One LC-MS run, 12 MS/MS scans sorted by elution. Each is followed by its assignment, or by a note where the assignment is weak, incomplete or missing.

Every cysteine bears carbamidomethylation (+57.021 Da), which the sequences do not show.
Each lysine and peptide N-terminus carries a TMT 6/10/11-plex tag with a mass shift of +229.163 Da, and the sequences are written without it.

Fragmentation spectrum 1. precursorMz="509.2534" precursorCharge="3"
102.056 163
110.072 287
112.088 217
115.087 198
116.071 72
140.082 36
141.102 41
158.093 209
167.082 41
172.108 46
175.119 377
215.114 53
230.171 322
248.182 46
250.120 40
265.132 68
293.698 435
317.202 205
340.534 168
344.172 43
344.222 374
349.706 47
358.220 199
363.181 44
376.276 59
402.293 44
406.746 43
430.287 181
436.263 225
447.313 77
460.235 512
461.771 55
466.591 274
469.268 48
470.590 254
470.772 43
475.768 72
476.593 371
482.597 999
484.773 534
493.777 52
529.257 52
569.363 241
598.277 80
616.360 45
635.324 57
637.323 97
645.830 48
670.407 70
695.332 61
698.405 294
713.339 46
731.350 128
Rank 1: SLREPSS[Phospho]PMGR
ID confidence: 98%
Cleavages seen: 8 of 10
Species: Mus musculus
Order not shown by the fragments: S6-S7, M9-G10
Ion assignments:
102.056 immonium E
112.088 immonium R-NH3
158.093 y1-NH3
175.119 y1
215.114 y2-NH3
230.171 intact tag
265.132 y5-H3PO4++
293.698 b3++
317.202 b1
349.706 b4-NH3++
358.220 b4++
363.181 y3
402.293 a2
406.746 b5++
430.287 b2
460.235 y4
476.593 precursor-H3PO4+++
484.773 b7-H3PO4++
529.257 y5-H3PO4
569.363 b3-NH3
698.405 b4-NH3
713.339 y7-H3PO4

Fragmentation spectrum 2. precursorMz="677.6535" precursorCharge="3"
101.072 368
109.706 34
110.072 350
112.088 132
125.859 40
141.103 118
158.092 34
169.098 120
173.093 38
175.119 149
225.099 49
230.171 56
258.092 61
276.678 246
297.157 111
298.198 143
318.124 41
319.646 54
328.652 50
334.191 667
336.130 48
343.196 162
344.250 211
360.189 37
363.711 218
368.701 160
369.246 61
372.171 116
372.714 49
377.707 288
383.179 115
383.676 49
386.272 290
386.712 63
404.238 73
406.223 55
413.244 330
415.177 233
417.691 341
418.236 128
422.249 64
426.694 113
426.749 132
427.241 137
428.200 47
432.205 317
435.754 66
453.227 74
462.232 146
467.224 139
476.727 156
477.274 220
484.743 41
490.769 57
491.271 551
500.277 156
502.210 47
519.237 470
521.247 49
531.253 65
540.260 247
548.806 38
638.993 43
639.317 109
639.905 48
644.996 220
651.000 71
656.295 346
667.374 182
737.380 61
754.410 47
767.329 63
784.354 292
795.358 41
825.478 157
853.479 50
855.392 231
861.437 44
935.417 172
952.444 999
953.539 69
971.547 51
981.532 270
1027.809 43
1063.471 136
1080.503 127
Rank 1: RPS[Phospho]DSVQPAQHSPCR
ID confidence: 99%
Cleavages seen: 11 of 14
Species: Mus musculus
Order not shown by the fragments: P2-D4, P13-C14
Ion assignments:
101.072 immonium Q
110.072 immonium H
112.088 immonium R-NH3
141.103 PA-CO internal
158.092 y1-NH3
169.098 PA internal
175.119 y1
225.099 HS internal
230.171 intact tag
258.092 PC internal
276.678 b3-H3PO4++
297.157 QPA internal
318.124 y2-NH3
319.646 y5-H2O++
328.652 y5++
334.191 b4-H3PO4++
377.707 b5-H3PO4++
383.179 b4++
383.676 y6-H2O++
386.272 b1
415.177 y3-NH3
417.691 b5-H2O++
426.694 b5++
427.241 b6-H3PO4++
428.200 y7++
432.205 y3
467.224 b6-H2O++
476.727 y8++
491.271 b7-H3PO4++
502.210 y4-NH3
519.237 y4
521.247 PAQHS internal
531.253 b7-H2O++
540.260 b7++
644.996 precursor-H3PO4+++
656.295 y5
667.374 b4-H3PO4
754.410 b5-H3PO4
767.329 y6-NH3
784.354 y6
853.479 b6-H3PO4
855.392 y7
935.417 y8-NH3
952.444 y8
981.532 b7-H3PO4
1063.471 y9-NH3
1080.503 y9

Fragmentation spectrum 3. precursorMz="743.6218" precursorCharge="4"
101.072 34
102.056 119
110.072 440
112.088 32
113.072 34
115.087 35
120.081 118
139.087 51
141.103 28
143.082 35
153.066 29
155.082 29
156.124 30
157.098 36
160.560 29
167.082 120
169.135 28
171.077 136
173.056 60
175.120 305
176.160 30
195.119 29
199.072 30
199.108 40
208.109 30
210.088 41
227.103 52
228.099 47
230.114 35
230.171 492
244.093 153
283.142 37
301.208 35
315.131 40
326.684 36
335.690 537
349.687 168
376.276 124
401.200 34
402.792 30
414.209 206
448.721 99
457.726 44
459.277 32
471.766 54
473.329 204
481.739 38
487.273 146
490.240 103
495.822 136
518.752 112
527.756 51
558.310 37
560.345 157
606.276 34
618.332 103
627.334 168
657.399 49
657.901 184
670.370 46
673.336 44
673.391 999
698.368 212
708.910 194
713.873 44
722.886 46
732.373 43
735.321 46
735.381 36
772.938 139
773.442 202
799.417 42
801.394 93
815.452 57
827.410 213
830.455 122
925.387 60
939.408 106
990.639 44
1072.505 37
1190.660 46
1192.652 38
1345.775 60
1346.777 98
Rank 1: AGEAS[Phospho]AESTGAADGAAPEEGEAKK
ID confidence: 99%
Cleavages seen: 12 of 23
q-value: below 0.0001
Species: Mus musculus
Order not shown by the fragments: G2-E3, S5-E7, S8-A12, G14-A15, P17-E18, G20-E21, A22-K23
Ion assignments:
102.056 immonium E
230.114 TGA internal
230.171 intact tag
244.093 ADG internal
301.208 b1
315.131 GAAD internal
376.276 y1
402.792 y3++
459.277 a3
487.273 b3
495.822 y5++
558.310 b4
560.345 y6++
627.334 b5-H3PO4
673.391 y8++
698.368 b6-H3PO4
708.910 y9++
772.938 y11++
773.442 y11++ 13C
827.410 b7-H3PO4
830.455 y12++
925.387 b7
990.639 y5
1072.505 b10-H3PO4
1345.775 y8
1346.777 y8 13C

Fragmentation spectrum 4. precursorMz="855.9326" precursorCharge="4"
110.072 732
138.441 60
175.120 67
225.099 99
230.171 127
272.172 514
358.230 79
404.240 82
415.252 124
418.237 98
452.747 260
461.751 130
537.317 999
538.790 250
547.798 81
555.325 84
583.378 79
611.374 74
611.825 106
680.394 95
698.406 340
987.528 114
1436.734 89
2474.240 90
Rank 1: QGPVSHSATQQPVTADKQQSHDPVS[Phospho]PR
ID confidence: 85%
Alternatives: something unlisted, 15%
Cleavages seen: 10 of 26
Species: Mus musculus
Order not shown by the fragments: P3-V4, A8-T9, Q11-S25
Ion assignments:
110.072 immonium H
175.120 y1
225.099 SH internal
230.171 intact tag
272.172 y2
358.230 b1
415.252 b2
418.237 b6++
452.747 b7-H2O++
461.751 b7++
537.317 y5-H3PO4
538.790 b9-H2O++
547.798 b9++
583.378 a4
611.374 b4
611.825 b10++
680.394 b5-H2O
698.406 b5

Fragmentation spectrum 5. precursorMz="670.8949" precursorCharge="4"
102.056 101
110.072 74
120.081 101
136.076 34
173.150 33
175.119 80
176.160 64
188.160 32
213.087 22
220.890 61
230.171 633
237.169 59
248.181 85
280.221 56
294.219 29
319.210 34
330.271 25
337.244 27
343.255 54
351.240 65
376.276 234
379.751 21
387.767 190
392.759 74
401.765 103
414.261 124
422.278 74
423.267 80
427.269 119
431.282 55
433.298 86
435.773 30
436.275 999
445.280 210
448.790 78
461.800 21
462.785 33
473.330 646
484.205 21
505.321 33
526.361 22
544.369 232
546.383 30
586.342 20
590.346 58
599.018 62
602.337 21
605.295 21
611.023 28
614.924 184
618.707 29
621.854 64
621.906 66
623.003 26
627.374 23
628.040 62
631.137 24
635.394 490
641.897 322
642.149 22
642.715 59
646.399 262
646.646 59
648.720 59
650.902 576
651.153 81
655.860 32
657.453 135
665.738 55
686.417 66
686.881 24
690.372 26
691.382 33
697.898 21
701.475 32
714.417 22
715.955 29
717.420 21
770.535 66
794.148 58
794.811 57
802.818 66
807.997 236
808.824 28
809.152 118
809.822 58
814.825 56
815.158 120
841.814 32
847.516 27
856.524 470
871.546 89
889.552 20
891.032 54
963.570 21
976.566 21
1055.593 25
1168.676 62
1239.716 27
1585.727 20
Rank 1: KNTS[Phospho]PPSSDKTIIAPK
ID confidence: 95%
Cleavages seen: 12 of 15
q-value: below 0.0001
Species: Mus musculus
Order not shown by the fragments: P6-S7, S8-D9, K10-T11
Ion assignments:
230.171 intact tag
237.169 y2++
294.219 b1++
351.240 b2++
376.276 y1
392.759 b3-H2O++
401.765 b3++
436.275 b4-H3PO4++
473.330 y2
484.205 PPSSD internal
544.369 y3
614.924 y7++
646.399 precursor-H3PO4++++
646.646 precursor-H3PO4++++ 13C
657.453 y4
701.475 b2
715.955 y9++
770.535 y5
807.997 y11++
847.516 y12-H2O++
856.524 y12++
871.546 b4-H3PO4
891.032 y13-H3PO4++
963.570 b12-H3PO4++
1239.716 b8-H3PO4

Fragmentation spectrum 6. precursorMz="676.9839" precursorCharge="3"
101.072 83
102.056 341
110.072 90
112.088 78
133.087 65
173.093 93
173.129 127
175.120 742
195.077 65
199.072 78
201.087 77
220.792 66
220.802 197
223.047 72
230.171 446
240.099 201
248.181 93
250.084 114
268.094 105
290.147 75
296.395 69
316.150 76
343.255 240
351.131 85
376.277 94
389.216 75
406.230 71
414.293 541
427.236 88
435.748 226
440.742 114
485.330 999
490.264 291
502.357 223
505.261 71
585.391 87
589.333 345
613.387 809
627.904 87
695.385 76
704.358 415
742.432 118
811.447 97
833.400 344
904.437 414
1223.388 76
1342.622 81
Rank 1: LAAQES[Phospho]SEAEDVTVDR
ID confidence: 90%
Alternatives: LAAQESS[Phospho]EAEDVTVDR, 10%
These differ only in where the modification sits.
Cleavages seen: 13 of 15
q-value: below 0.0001
Species: Mus musculus
Order not shown by the fragments: S6-E8
Ion assignments for the leading candidate:
101.072 immonium Q
102.056 immonium E
112.088 immonium R-NH3
173.093 EA-CO internal
175.120 y1
201.087 EA internal
230.171 intact tag
290.147 y2
316.150 DVT internal
343.255 b1
389.216 y3
414.293 b2
485.330 b3
490.264 y4
585.391 a4
589.333 y5
613.387 b4
704.358 y6
742.432 b5
811.447 b6-H3PO4
833.400 y7
904.437 y8

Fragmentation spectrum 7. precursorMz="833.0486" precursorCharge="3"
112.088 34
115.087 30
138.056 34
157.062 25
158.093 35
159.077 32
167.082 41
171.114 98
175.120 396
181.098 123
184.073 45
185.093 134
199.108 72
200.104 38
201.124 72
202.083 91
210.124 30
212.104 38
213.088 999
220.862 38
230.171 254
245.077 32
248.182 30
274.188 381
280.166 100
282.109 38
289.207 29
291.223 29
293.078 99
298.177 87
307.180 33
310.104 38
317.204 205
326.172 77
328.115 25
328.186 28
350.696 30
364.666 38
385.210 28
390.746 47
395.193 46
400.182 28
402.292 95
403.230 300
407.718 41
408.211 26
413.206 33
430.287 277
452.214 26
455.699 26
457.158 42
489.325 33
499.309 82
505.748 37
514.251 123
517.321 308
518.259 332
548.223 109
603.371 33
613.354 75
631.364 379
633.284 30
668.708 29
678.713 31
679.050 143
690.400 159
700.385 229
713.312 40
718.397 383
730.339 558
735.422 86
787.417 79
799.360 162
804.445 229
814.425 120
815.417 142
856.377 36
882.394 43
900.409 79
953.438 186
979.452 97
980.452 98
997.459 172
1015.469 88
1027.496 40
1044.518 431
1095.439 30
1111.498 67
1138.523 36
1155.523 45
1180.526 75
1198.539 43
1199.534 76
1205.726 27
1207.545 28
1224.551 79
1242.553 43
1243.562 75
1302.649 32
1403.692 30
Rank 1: SLSNSNPDISGTPTS[Phospho]PDDEVR
ID confidence: 98%
Cleavages seen: 13 of 20
Species: Mus musculus
Order not shown by the fragments: N6-D8, I9-T12, P13-S15
Ion assignments:
112.088 immonium R-NH3
158.093 y1-NH3
159.077 GT internal
171.114 TP-CO internal
175.120 y1
181.098 TP-H2O internal
184.073 SN-H2O internal
185.093 PD-CO internal
199.108 TP internal
201.124 LS internal
202.083 SN internal
212.104 NP internal
213.088 PD internal
230.171 intact tag
245.077 DE internal
274.188 y2
289.207 a1
317.204 b1
326.172 PDI internal
328.115 PDD internal
400.182 y7-H3PO4++
402.292 a2
403.230 y3
413.206 PDIS internal
430.287 b2
457.158 PDDE internal
489.325 a3
499.309 b3-H2O
517.321 b3
518.259 y4
548.223 y9++
603.371 a4
613.354 b4-H2O
631.364 b4
633.284 y5
690.400 a5
700.385 b5-H2O
713.312 y6-NH3
718.397 b5
730.339 y6
799.360 y7-H3PO4
814.425 b6-H2O
815.417 b6-NH3
900.409 y8-H3PO4
997.459 y9-H3PO4
1027.496 b8-NH3
1044.518 b8
1095.439 y9
1155.523 y11-H3PO4
1242.553 y12-H3PO4

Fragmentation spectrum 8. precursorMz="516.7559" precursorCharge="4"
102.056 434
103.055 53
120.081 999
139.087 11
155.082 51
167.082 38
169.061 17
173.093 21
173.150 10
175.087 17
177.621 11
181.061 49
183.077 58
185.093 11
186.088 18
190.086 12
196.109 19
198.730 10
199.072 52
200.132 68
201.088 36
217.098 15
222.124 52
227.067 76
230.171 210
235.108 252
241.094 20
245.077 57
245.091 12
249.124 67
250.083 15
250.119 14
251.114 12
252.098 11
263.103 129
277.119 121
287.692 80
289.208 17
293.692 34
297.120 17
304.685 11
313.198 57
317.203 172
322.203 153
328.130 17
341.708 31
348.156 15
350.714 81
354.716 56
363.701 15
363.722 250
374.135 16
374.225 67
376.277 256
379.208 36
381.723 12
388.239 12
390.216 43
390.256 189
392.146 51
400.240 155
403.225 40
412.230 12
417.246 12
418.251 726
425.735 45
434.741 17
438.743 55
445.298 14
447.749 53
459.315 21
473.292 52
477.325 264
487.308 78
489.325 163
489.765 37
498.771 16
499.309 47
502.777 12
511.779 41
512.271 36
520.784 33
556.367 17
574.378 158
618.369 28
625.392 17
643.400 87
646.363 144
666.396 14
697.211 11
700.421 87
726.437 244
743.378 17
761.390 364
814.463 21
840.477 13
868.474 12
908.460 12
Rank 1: STVEDFEANTS[Phospho]PTK
ID confidence: 98%
Cleavages seen: 8 of 13
Species: Mus musculus
Order not shown by the fragments: V3-E4, E7-S11
Ion assignments:
102.056 immonium E
120.081 immonium F
173.093 EA-CO internal
183.077 EA-H2O internal
186.088 AN internal
201.088 EA internal
227.067 ED-H2O internal
230.171 intact tag
235.108 DF-CO internal
245.077 ED internal
249.124 FE-CO internal
263.103 DF internal
277.119 FE internal
287.692 y3++
289.208 a1
317.203 b1
322.203 y4-H3PO4++
348.156 FEA internal
374.135 EDF-H2O internal
376.277 y1
390.256 a2
392.146 EDF internal
400.240 b2-H2O
418.251 b2
459.315 y2-H2O
477.325 y2
489.325 a3
499.309 b3-H2O
556.367 y3-H2O
574.378 y3
618.369 a4
643.400 y4-H3PO4
646.363 b4
743.378 b5-H2O
761.390 b5
908.460 b6

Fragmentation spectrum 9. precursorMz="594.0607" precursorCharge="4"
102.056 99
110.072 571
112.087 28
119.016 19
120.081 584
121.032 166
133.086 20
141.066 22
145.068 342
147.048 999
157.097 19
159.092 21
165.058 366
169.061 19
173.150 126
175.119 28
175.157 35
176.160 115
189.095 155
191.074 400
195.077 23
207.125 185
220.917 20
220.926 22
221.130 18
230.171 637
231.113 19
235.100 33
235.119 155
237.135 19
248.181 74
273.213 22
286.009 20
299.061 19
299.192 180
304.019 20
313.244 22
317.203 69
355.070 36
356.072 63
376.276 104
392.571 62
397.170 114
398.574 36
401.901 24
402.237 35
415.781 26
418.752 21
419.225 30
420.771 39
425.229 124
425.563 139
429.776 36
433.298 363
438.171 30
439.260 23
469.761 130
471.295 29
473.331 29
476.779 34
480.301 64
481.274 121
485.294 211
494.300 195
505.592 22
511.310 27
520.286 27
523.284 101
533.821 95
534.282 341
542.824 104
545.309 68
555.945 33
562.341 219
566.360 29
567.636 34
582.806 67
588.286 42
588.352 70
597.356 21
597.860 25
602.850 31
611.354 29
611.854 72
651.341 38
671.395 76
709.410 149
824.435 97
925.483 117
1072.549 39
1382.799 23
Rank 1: S[Phospho]PSKEPHFTDFEGK
ID confidence: 95%
Cleavages seen: 11 of 13
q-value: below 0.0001
Species: Mus musculus
Order not shown by the fragments: P2-K4
Ion assignments:
102.056 immonium E
110.072 immonium H
120.081 immonium F
230.171 intact tag
376.276 y1
397.170 b1
420.771 b4-H3PO4++
433.298 y2
469.761 b4++
485.294 b5-H3PO4++
533.821 b6-H3PO4++
534.282 b5++
545.309 y3-NH3
562.341 y3
582.806 b6++
651.341 b7++
671.395 PSKE internal
709.410 y4
824.435 y5
925.483 y6
1072.549 y7

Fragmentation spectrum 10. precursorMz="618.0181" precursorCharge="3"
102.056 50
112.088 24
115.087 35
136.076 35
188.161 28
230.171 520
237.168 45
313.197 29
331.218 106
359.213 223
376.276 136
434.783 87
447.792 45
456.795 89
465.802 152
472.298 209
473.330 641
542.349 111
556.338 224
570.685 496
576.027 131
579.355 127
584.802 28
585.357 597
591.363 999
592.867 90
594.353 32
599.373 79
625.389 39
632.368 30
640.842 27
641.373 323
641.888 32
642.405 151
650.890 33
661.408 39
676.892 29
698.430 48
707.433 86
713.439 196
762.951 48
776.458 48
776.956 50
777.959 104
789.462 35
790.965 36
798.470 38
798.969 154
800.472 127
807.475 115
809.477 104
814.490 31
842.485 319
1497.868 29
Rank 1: ELLGAELRTS[Phospho]PK
ID confidence: 95%
Cleavages seen: 8 of 11
Species: Mus musculus
Order not shown by the fragments: L3-G4, L7-R8, T9-S10
Ion assignments:
102.056 immonium E
112.088 immonium R-NH3
230.171 intact tag
237.168 y2++
331.218 a1
359.213 b1
376.276 y1
456.795 y6-H3PO4++
472.298 b2
473.330 y2
542.349 y3-H3PO4
556.338 b8++
585.357 precursor-H3PO4+++
641.373 b10-H3PO4++
641.888 y10-H3PO4++
642.405 b4
698.430 y11-H3PO4++
713.439 b5
814.490 a6
842.485 b6

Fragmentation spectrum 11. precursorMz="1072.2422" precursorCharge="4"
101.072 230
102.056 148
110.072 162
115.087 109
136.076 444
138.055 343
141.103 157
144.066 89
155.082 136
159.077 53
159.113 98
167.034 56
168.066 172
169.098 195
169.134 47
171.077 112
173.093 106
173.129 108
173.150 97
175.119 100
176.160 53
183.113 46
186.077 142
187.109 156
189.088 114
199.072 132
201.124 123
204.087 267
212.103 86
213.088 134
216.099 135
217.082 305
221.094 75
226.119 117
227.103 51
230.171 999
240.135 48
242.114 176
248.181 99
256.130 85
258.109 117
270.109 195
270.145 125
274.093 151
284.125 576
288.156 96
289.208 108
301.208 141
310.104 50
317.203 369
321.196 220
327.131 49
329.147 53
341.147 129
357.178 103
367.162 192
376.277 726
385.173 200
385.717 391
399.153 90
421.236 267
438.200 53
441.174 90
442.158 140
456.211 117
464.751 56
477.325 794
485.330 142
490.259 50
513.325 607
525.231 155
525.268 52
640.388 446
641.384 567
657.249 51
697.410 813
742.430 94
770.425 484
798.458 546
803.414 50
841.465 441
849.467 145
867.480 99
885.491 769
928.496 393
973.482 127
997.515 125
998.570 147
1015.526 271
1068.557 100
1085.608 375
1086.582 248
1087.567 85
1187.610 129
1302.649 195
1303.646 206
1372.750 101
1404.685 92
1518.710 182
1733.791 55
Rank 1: SPVQEASSATDTDTNS[Phospho]QEDPADTASVSSLSLSTGYTK
ID confidence: 30%
Alternatives: SPVQEASSATDTDTNSQEDPADTAS[Phospho]VSSLSLSTGYTK, 25%; SPVQEASSATDTDTNSQEDPADT[Phospho]ASVSSLSLSTGYTK, 15%; SPVQEASSATDTDT[Phospho]NSQEDPADTASVSSLSLSTGYTK, 10%; something unlisted, 20%
These differ only in where the modification sits.
Ion assignments for the leading candidate:
101.072 immonium Q
102.056 immonium E
136.076 immonium Y
141.103 PA-CO internal
155.082 AT-H2O internal
159.077 AS internal
159.113 SV-CO internal
169.098 PA internal
171.077 ST-H2O internal
173.093 AT internal
173.129 SL-CO internal
183.113 SL-H2O internal
187.109 SV internal
189.088 ST internal
199.072 TD-H2O internal
201.124 SL internal
213.088 DP internal
216.099 TN internal
217.082 TD internal
221.094 GY internal
230.171 intact tag
258.109 QE internal
270.145 SSL-H2O internal
284.125 DPA internal
288.156 SSL internal
289.208 a1
317.203 b1
329.147 QEA internal
357.178 VQE internal
376.277 y1
385.173 PADT internal
399.153 DPAD internal
456.211 PADTA internal
477.325 y2
485.330 a3
513.325 b3
525.268 PVQEA internal
640.388 y3
641.384 b4
697.410 y4
742.430 a5
770.425 b5
798.458 y5
841.465 b6
867.480 y6-H2O
885.491 y6
928.496 b7
997.515 b8-H2O
998.570 y7
1015.526 b8
1068.557 b9-H2O
1085.608 y8
1187.610 b10
1302.649 b11
1303.646 b11 13C
1372.750 y11
1518.710 b13

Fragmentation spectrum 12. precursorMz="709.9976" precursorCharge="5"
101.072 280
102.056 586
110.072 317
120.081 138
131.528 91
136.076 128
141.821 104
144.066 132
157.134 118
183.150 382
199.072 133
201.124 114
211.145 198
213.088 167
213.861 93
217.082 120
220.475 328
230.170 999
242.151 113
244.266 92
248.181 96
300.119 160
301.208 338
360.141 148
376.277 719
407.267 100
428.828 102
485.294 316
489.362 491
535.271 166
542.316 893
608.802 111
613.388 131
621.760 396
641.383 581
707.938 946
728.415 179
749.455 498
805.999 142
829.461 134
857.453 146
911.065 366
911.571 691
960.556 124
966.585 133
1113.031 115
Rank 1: APSGVSETEEVALQPLLT[Phospho]PKDEVQLK
ID confidence: 99%
Cleavages seen: 10 of 25
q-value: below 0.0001
Species: Mus musculus
Order not shown by the fragments: P2-S3, T8-T18, P19-K20, D21-Q24
Ion assignments:
101.072 immonium Q
102.056 immonium E
183.150 PL-CO internal
199.072 SE-H2O internal
211.145 PL internal
217.082 SE internal
230.170 intact tag
242.151 LQ internal
301.208 b1
360.141 ETE internal
376.277 y1
485.294 b3
489.362 y2
542.316 b4
613.388 a5
641.383 b5
707.938 y8++
728.415 b6
749.455 y9-H3PO4++
805.999 y10-H3PO4++
829.461 a7
857.453 b7
911.065 y12-H3PO4++
911.571 y12-H3PO4++ 13C
960.556 y6

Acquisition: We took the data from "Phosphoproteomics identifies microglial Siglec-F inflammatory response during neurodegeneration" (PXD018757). Biological source: Mus musculus. Recorded for this sample: method: TMT labelled, phosphopeptide enrichment, LC-MS/MS. The proteins had been digested by trypsin. Fragmentation mode: HCD.